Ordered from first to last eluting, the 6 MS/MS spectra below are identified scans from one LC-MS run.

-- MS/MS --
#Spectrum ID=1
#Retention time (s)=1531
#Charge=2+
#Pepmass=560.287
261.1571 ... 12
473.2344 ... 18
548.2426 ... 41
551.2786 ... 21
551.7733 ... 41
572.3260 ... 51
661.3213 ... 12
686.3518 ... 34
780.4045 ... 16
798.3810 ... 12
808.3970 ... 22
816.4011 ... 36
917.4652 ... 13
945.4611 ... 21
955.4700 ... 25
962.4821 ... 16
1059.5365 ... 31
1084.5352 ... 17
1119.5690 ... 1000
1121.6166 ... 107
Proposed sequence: FREDLFHR
Chance of being right: 0.99
Calculated monoisotopic mass: 1118.5621 Da | From protein: Nitrogen assimilation regulatory protein ntrX (ntrX, A0A0H3C963) | Location: 292-299
Explained peaks: 572.3260 -> y4+, 816.4011 -> y6+ +ED, 548.2426 -> b4+, 661.3213 -> b5+ +L, 808.3970 -> b6+ +F, 945.4611 -> b7+ +H, 473.2344 -> b7++, 798.3810 -> y6-H2O+, 955.4700 -> y7-NH3+, 780.4045 -> a6+, 917.4652 -> a7+, 551.2786 -> precursor-H2O++, 551.7733 -> precursor-NH3++, 1119.5690 -> precursor+

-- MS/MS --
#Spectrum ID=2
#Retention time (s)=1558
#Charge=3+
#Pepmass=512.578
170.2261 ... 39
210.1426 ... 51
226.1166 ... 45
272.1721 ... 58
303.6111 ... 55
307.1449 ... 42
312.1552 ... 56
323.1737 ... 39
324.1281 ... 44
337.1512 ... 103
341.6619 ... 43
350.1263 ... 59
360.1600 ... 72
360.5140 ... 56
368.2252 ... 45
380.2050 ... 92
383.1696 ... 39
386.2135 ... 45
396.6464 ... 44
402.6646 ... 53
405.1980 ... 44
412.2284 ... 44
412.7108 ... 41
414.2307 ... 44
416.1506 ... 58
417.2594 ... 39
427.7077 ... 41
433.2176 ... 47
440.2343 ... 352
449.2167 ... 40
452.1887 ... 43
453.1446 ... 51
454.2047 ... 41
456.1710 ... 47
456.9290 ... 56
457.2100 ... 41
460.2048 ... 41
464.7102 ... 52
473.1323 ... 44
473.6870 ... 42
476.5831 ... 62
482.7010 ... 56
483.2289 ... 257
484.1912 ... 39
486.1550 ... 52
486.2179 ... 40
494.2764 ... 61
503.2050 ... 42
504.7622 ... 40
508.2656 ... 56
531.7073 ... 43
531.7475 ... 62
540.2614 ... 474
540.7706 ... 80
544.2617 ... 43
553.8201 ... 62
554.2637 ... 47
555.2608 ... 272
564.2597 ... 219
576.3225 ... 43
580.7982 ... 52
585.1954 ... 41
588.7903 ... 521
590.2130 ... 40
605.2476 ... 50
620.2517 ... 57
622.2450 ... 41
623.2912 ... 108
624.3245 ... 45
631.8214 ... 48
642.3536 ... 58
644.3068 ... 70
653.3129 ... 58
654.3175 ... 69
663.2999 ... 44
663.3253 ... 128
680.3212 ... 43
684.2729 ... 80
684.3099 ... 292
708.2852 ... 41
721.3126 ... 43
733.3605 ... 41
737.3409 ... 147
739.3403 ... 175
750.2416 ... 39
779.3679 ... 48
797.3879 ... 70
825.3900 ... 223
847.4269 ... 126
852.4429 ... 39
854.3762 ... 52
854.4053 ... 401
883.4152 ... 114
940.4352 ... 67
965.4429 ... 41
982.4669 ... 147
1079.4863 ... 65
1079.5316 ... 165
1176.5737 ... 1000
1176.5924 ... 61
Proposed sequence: MVEPPQGLEDAGHR
Chance of being right: 0.99
Calculated monoisotopic mass: 1534.7198 Da | From protein: Multicopper oxidase PcoA (CCNA_01015, A0A0H3C598) | Location: 406-419
Explained peaks: 440.2343 -> y4+, 555.2608 -> y5+ +D, 684.3099 -> y6+ +E, 797.3879 -> y7+ +L, 854.4053 -> y8+ +G, 427.7077 -> y8++, 982.4669 -> y9+ +Q, 1079.5316 -> y10+ +P, 540.2614 -> y10++, 1176.5737 -> y11+ +P, 588.7903 -> y11++, 653.3129 -> y12++ +E, 360.1600 -> b3+ +MVE, 457.2100 -> b4+ +P, 554.2637 -> b5+ +P, 739.3403 -> b7+ +QG, 779.3679 -> y7-H2O+, 965.4429 -> y9-NH3+, 483.2289 -> y9-NH3++, 531.7475 -> y10-NH3++, 644.3068 -> y12-H2O++, 226.1166 -> internal PQ

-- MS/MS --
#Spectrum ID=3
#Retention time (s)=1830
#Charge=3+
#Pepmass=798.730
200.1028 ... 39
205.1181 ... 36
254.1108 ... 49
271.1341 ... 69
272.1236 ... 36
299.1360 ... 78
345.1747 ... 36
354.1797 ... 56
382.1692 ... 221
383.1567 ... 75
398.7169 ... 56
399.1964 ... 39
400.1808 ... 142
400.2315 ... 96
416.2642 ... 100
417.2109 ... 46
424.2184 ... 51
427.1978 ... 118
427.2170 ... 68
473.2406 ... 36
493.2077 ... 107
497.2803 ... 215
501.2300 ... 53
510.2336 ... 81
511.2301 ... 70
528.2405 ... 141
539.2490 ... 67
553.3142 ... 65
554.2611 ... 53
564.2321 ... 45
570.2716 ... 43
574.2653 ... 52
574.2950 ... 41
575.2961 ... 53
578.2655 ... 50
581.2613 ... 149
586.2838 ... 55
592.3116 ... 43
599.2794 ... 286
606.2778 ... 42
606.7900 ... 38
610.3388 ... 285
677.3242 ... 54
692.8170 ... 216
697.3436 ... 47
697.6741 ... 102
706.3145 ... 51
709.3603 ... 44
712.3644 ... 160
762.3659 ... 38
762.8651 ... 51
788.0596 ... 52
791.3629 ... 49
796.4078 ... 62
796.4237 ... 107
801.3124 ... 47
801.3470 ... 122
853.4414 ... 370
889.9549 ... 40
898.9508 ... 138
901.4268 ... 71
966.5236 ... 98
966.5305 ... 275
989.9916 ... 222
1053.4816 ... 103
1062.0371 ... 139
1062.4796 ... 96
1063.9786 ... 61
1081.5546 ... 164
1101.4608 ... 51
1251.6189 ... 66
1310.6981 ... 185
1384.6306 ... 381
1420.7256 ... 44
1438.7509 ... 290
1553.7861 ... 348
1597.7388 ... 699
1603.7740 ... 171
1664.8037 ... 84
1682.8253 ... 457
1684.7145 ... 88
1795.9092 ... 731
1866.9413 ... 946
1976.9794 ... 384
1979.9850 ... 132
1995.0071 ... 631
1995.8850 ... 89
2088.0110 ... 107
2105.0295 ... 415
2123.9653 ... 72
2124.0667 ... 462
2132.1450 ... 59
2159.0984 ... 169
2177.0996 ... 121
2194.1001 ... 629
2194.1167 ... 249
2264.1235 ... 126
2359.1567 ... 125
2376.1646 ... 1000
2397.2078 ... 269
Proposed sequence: EAAQQALEDQKTDIGWGHQIR
Chance of being right: 0.99
Calculated monoisotopic mass: 2393.1724 Da | From protein: Peptide chain release factor 2 (prfB, B8GWM3) | Location: 299-319
Explained peaks: 416.2642 -> y3+ +QIR, 553.3142 -> y4+ +H, 610.3388 -> y5+ +G, 796.4237 -> y6+ +W, 398.7169 -> y6++, 853.4414 -> y7+ +G, 966.5236 -> y8+ +I, 1081.5546 -> y9+ +D, 1310.6981 -> y11+ +KT, 1438.7509 -> y12+ +Q, 1553.7861 -> y13+ +D, 1682.8253 -> y14+ +E, 1795.9092 -> y15+ +L, 1866.9413 -> y16+ +A, 1995.0071 -> y17+ +Q, 1062.0371 -> y18++ +Q, 2194.1001 -> y19+ +A, 272.1236 -> b3+ +EAA, 400.1808 -> b4+ +Q, 528.2405 -> b5+ +Q, 599.2794 -> b6+ +A, 712.3644 -> b7+ +L, 606.7900 -> b11++, 1420.7256 -> y12-H2O+, 1664.8037 -> y14-H2O+, 889.9549 -> y15-NH3++, 1976.9794 -> y17-H2O+, 2105.0295 -> y18-H2O+, 2177.0996 -> y19-NH3+, 254.1108 -> b3-H2O+, 382.1692 -> b4-H2O+, 383.1567 -> b4-NH3+, 510.2336 -> b5-H2O+, 581.2613 -> b6-H2O+, 706.3145 -> b13-NH3++, 762.3659 -> b14-H2O++, 762.8651 -> b14-NH3++, 791.3629 -> b15-NH3++, 200.1028 -> internal AQ, 345.1747 -> internal KTD, 399.1964 -> internal AAQQ, 501.2300 -> internal EDQK

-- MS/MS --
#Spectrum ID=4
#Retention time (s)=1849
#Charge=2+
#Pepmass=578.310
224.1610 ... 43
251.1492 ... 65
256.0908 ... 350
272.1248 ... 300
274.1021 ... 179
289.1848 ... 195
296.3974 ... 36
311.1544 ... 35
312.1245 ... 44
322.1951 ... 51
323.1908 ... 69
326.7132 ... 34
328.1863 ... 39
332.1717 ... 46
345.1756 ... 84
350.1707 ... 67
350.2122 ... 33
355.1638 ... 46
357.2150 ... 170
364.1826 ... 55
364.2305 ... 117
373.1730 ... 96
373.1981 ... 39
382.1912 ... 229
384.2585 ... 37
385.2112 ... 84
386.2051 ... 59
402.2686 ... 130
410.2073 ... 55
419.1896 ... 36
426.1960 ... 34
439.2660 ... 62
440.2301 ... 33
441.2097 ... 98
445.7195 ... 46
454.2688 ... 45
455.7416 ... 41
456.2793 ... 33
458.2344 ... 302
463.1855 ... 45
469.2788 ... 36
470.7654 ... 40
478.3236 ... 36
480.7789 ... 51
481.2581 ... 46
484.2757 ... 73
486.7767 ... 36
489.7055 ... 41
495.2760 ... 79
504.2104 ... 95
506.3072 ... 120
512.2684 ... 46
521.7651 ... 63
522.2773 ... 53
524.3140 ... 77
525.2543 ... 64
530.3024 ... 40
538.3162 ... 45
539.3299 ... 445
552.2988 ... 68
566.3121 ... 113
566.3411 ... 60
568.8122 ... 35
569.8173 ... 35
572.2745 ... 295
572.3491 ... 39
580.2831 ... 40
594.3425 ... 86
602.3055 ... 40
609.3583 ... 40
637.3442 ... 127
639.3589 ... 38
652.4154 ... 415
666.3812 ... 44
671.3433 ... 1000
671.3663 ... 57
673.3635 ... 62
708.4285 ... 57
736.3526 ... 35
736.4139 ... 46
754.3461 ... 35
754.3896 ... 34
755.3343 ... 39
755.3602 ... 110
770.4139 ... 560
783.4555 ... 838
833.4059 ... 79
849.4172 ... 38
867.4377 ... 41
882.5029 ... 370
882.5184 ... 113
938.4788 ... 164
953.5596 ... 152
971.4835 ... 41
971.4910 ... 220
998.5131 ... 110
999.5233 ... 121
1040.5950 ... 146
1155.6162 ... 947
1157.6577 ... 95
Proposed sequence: DSAVMLHLAAK
Chance of being right: 0.99
Calculated monoisotopic mass: 1154.6118 Da | From protein: Sulfate adenylyltransferase subunit 2 (cysD, Q9A881) | Location: 48-58
Explained peaks: 289.1848 -> y3+ +AAK, 402.2686 -> y4+ +L, 539.3299 -> y5+ +H, 652.4154 -> y6+ +L, 326.7132 -> y6++, 783.4555 -> y7+ +M, 882.5184 -> y8+ +V, 953.5596 -> y9+ +A, 1040.5950 -> y10+ +S, 274.1021 -> b3+ +DSA, 373.1730 -> b4+ +V, 504.2104 -> b5+ +M, 754.3461 -> b7+ +LH, 867.4377 -> b8+ +L, 938.4788 -> b9+ +A, 384.2585 -> y4-H2O+, 256.0908 -> b3-H2O+, 355.1638 -> b4-H2O+, 736.3526 -> b7-H2O+, 849.4172 -> b8-H2O+, 345.1756 -> a4+, 1155.6162 -> precursor+, 382.1912 -> internal MLH, 481.2581 -> internal VMLH, 495.2760 -> internal MLHL
Likely interfering peptide: GVDLVVNPGER [z=2] - 272.1248 -> b3+, 385.2112 -> b4+, 458.2344 -> y4+, 484.2757 -> b5+, 572.2745 -> y5+, 671.3433 -> y6+, 770.4139 -> y7+

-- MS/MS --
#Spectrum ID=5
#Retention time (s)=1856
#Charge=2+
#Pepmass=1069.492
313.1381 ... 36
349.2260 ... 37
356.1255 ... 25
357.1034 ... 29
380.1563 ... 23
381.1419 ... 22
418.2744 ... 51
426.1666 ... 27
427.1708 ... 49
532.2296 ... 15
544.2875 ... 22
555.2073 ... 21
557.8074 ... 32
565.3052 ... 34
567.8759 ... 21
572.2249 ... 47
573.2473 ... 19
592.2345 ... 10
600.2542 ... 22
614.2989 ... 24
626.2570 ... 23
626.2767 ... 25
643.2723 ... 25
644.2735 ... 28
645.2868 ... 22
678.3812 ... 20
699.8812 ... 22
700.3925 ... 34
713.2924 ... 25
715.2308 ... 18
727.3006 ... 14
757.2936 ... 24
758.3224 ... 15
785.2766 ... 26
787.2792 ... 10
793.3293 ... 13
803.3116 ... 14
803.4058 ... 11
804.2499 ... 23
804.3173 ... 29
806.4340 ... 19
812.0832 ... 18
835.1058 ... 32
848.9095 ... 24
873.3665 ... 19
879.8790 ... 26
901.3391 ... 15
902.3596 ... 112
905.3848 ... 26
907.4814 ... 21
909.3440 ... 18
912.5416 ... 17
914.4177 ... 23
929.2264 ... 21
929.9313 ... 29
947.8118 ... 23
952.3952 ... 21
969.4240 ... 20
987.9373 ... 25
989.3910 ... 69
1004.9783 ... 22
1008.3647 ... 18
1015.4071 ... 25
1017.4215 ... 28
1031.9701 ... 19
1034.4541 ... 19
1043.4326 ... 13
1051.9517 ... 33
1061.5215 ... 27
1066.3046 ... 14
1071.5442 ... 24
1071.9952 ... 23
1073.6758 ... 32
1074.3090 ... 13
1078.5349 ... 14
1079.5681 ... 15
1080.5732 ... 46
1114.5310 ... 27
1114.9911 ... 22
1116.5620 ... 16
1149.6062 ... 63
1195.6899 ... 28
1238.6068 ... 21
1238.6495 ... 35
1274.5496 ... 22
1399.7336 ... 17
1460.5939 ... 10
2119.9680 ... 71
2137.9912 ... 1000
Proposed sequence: ENEAQAC(cam)VSAGNTGALM(ox)AISK
Chance of being right: 0.99
Calculated monoisotopic mass: 2136.9780 Da | From protein: Phosphate acyltransferase (plsX, Q9A8I5) | Location: 96-116
Explained peaks: 565.3052 -> y5+, 678.3812 -> y6+ +L, 806.4340 -> y8+ +GA, 907.4814 -> y9+ +T, 1078.5349 -> y11+ +GN, 1149.6062 -> y12+ +A, 1004.9783 -> y20++, 572.2249 -> b5+, 643.2723 -> b6+ +A, 803.3116 -> b7+ +C(cam), 902.3596 -> b8+ +V, 989.3910 -> b9+ +S, 1460.5939 -> b15+, 1061.5215 -> y11-NH3+, 426.1666 -> b4-H2O+, 555.2073 -> b5-NH3+, 785.2766 -> b7-H2O+

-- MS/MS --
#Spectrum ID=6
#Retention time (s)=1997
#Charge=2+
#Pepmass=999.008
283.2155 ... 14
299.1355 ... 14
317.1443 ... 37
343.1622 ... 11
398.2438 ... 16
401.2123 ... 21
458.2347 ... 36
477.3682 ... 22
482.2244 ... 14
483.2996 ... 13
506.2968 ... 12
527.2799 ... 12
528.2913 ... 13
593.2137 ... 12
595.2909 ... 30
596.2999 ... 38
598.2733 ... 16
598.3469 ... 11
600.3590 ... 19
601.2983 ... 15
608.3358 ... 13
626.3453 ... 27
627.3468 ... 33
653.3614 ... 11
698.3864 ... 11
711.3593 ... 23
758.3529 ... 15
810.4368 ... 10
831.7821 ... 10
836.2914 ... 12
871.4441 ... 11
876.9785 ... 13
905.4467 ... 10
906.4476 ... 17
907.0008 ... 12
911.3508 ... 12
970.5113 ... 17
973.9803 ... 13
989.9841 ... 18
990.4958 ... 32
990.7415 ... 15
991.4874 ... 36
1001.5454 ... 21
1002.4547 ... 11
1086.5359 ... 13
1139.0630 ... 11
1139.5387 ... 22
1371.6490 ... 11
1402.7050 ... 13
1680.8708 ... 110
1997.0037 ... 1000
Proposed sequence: TSGAPIVATNDVLYHGPER
Chance of being right: 0.99
Calculated monoisotopic mass: 1996.0014 Da | From protein: Error-prone DNA polymerase (dnaE2, B8H427) | Location: 176-194
Explained peaks: 401.2123 -> y3+ +PER, 458.2347 -> y4+ +G, 595.2909 -> y5+ +H, 758.3529 -> y6+ +Y, 871.4441 -> y7+ +L, 970.5113 -> y8+ +V, 1371.6490 -> y12+, 1680.8708 -> y15+ +PIV, 317.1443 -> b4+, 527.2799 -> b6+ +PI, 626.3453 -> b7+ +V, 1402.7050 -> b14+, 299.1355 -> b4-H2O+, 608.3358 -> b7-H2O+, 989.9841 -> precursor-H2O++, 990.4958 -> precursor-NH3++, 1997.0037 -> precursor+

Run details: The sample was obtained from Caulobacter vibrioides NA1000. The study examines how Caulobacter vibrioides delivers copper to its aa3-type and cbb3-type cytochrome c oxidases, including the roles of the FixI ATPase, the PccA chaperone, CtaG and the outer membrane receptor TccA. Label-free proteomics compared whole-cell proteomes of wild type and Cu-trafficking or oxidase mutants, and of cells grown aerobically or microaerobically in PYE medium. The sample: strain: NA1000; material: whole cells. The protease used was trypsin. MS instrument: timsTOF Pro.